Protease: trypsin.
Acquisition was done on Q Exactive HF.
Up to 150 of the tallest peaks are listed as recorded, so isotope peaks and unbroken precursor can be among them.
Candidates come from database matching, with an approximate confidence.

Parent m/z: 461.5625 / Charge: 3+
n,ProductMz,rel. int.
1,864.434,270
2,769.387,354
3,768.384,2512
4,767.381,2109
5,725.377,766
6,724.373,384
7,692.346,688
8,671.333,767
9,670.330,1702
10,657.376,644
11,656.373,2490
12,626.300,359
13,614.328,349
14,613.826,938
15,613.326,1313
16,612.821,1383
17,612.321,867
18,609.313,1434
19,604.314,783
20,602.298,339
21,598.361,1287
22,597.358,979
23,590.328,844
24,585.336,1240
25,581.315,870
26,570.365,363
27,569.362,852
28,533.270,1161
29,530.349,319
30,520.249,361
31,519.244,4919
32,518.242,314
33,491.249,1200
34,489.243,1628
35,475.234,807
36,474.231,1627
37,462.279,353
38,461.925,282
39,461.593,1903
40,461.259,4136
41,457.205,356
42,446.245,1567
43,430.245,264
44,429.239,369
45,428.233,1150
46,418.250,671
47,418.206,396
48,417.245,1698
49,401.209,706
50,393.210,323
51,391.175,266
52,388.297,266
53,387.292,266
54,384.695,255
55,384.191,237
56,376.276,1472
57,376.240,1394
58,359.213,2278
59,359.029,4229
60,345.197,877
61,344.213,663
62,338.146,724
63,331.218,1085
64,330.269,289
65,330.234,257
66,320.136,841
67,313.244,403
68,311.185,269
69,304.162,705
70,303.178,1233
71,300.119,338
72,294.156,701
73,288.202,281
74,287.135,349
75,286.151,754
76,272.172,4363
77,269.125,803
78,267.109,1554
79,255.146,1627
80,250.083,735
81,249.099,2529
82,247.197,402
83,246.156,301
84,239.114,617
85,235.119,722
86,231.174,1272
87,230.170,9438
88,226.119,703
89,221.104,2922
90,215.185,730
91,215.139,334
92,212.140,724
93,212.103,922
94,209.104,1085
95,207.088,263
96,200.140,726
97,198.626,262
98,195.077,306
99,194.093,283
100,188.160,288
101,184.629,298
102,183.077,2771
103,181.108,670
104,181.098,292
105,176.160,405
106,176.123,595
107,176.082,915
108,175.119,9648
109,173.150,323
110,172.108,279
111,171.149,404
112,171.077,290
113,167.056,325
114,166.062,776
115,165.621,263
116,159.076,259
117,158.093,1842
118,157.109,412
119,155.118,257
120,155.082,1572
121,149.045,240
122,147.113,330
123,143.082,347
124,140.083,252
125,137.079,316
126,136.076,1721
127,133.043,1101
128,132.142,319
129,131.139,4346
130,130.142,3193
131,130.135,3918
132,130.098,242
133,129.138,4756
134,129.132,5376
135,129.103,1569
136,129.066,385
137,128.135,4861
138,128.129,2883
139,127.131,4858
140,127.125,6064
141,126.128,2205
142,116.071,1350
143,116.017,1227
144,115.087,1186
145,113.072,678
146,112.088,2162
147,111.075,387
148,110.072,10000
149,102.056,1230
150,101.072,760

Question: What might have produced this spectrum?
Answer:
  [+229.1629]-EC[+57.0215]PPHTEQR - 99%

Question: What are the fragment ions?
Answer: 101.072 is Q immonium; 102.056 is E immonium; 110.072 is H immonium; 111.075 is H immonium 13C; 112.088 is R-NH3 immonium; 126.128 is reporter; 127.125 is reporter; 127.131 is reporter; 128.129 is reporter; 128.135 is reporter; 129.132 is reporter; 129.138 is reporter; 130.135 is reporter; 130.142 is reporter; 131.139 is reporter; 132.142 is reporter 13C; 133.043 is C(cam) immonium; 157.109 is y1-H2O; 158.093 is y1-NH3; 175.119 is y1; 176.123 is y1 13C; 230.170 is intact tag; 231.174 is intact tag 13C; 286.151 is y2-NH3; 303.178 is y2; 331.218 is a1; 359.213 is b1; 384.191 is y6 2+; 491.249 is a2; 519.244 is b2; 520.249 is b2 13C; 533.270 is y4; 670.330 is y5; 671.333 is y5 13C; 767.381 is y6; 864.434 is y7